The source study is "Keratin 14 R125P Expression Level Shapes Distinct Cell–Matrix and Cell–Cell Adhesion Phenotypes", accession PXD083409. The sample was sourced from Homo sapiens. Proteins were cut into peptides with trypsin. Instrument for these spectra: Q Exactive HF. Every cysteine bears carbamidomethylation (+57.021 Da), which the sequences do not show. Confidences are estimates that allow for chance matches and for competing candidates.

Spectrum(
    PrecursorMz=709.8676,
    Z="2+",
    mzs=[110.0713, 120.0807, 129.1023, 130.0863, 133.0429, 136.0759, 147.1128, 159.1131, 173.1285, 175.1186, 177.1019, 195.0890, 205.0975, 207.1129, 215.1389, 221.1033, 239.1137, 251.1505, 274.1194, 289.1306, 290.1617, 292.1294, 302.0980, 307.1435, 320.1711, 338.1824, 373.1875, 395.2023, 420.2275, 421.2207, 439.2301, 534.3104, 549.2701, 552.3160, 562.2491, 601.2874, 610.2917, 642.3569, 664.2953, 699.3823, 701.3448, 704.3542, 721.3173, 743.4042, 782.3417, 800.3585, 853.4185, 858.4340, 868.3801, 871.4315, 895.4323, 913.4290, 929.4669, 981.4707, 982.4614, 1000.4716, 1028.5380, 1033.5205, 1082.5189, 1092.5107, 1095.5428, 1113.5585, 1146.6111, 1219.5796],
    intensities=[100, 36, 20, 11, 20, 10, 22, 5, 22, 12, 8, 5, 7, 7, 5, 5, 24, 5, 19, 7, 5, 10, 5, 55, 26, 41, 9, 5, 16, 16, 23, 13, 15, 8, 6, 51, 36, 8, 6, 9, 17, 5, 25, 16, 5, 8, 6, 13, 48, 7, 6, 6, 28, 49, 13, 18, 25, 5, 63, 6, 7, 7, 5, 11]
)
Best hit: GFSVVADTPELQR (high)
Mods: none
Calculated monoisotopic mass: 1417.7201 Da
Error: +0.4 ppm
Backbone bonds with an ion: 8 of 12
Organism: Homo sapiens
Observed mass: 1417.721 Da
Stretches of unproven order: G1-F2, P9-Q12
Peak labels: 175.1186 y1, 642.3569 y5, 743.4042 y6, 858.4340 y7, 929.4669 y8, 1028.5380 y9, 205.0975 b2, 292.1294 b3, 274.1194 b3-18, 373.1875 b4-18, 177.1019 a2, 120.0807 imm F